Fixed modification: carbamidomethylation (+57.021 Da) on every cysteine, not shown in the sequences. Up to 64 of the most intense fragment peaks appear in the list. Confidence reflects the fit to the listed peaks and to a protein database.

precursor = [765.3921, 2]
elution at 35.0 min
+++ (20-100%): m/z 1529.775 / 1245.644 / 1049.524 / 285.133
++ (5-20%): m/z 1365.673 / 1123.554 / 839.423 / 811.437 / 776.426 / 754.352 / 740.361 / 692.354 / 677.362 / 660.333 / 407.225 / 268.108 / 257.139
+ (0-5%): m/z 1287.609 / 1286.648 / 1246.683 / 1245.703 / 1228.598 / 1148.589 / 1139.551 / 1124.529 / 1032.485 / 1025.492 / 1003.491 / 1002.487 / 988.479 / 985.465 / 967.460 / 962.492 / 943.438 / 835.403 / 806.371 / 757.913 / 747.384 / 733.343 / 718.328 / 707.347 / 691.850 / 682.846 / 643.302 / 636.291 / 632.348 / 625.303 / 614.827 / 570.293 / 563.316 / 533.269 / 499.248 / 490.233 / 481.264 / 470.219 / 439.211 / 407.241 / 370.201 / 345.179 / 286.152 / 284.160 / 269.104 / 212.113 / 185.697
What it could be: {"FHPVSGEVNGVYPK": "confident, 99%"}
Mods: none
Molecular formula: C71H104N18O20
Error: +1.4 ppm
Cleavages seen: 10 of 13
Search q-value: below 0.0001
Observed mass: 1528.770 Da
Residues whose order the peaks leave open: G10-V11, Y12-K14
Explained peaks: 257.139 = a2 | 284.160 = internal PVS | 285.133 = b2 | 407.225 = y3 | 563.316 = y5 | 625.303 = b6 | 660.333 = y6-NH3 | 677.362 = y6 | 682.846 = y13-H2O 2+ | 691.850 = y13 2+ | 754.352 = b7 | 776.426 = y7 | 835.403 = b8-H2O | 962.492 = y9 | 967.460 = b9 | 1032.485 = y10-NH3 | 1049.524 = y10 | 1123.554 = b11 | 1148.589 = y11 | 1245.644 = y12 | 1365.673 = b13-H2O | 1529.775 = precursor

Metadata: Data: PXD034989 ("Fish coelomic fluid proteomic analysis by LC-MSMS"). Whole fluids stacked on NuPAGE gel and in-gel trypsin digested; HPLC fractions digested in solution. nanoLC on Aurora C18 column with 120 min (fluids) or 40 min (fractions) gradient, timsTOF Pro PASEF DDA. Proteolytic enzyme: trypsin. The experiment used timsTOF Pro as its mass spectrometer.